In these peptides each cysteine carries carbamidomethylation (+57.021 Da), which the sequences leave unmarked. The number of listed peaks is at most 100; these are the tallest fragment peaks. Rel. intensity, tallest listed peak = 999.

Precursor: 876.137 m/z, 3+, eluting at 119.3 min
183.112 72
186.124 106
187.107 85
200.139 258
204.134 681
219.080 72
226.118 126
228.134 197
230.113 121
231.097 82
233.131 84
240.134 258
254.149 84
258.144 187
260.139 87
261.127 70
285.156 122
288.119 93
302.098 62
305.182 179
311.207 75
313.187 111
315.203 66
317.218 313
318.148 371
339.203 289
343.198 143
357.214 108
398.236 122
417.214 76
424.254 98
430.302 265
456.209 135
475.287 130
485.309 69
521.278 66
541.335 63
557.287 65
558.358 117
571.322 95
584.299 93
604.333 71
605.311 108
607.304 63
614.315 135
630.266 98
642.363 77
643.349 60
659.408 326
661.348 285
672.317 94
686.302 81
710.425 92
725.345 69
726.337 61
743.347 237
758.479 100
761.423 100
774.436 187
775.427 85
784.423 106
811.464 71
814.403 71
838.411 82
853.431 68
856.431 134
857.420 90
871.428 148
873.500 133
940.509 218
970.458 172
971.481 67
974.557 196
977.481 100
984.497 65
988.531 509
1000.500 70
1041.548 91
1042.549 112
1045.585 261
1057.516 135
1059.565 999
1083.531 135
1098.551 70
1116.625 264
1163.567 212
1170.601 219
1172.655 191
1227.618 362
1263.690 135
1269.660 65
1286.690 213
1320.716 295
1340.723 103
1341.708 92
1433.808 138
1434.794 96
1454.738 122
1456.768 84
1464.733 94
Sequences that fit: {"AVSVKPQTETEGLNIADDVTQLIGK": "99%"}
Modified residues: none | Elemental formula: C113H192N30O41 | Explained intensity: 58% | Species: Glycine max | Neutral mass: 2625.389 Da | Residues whose order the peaks leave open: A1-S3, P6-Q7, G24-K25
Ions assigned:
| m/z | ion |
|---|---|
| 186.124 | y2-H2O |
| 187.107 | y2-NH3 |
| 200.139 | internal LN-CO |
| 204.134 | y2 |
| 226.118 | internal PQ |
| 228.134 | internal LN |
| 230.113 | internal QT |
| 231.097 | internal TE |
| 240.134 | b3-H2O |
| 258.144 | b3 |
| 285.156 | internal GLN |
| 288.119 | internal TEG |
| 302.098 | internal ADD |
| 315.203 | internal SVK |
| 317.218 | y3 |
| 339.203 | b4-H2O |
| 343.198 | internal TQL |
| 357.214 | b4 |
| 398.236 | internal GLNI |
| 430.302 | y4 |
| 456.209 | internal PQTE |
| 485.309 | b5 |
| 521.278 | b10^2+ |
| 541.335 | y5-NH3 |
| 558.358 | y5 |
| 605.311 | b12-H2O^2+ |
| 614.315 | b12^2+ |
| 659.408 | y6 |
| 686.302 | internal PQTETE |
| 710.425 | b7 |
| 758.479 | y7 |
| 775.427 | b15-H2O^2+ |
| 784.423 | b15^2+ |
| 811.464 | b8 |
| 873.500 | y8 |
| 940.509 | b9 |
| 984.497 | b19^2+ |
| 988.531 | y9 |
| 1041.548 | b10 |
| 1042.549 | y10-NH3 |
| 1059.565 | y10 |
| 1170.601 | b11 |
| 1172.655 | y11 |
| 1227.618 | b12 |
| 1269.660 | y12-NH3 |
| 1286.690 | y12 |
| 1340.723 | b13 |
| 1454.738 | b14 |
Looks chimeric with: VAM[Oxidation]LGFAASLLGEGITGK (2+, m/z 875.97): y3 305.182, b3 318.148, y5 475.287, y6 604.333, y7 661.348, y8 774.436, y11 1045.585, y12 1116.625, y13 1263.690, y14 1320.716

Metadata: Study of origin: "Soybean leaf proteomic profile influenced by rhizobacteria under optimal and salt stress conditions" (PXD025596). The sample analysed here came from Glycine max. The sample: material: leaf; setting: growth chamber, vermiculite; time: 28 days after planting. The digestion used trypsin. Spectrometer: Q Exactive HF.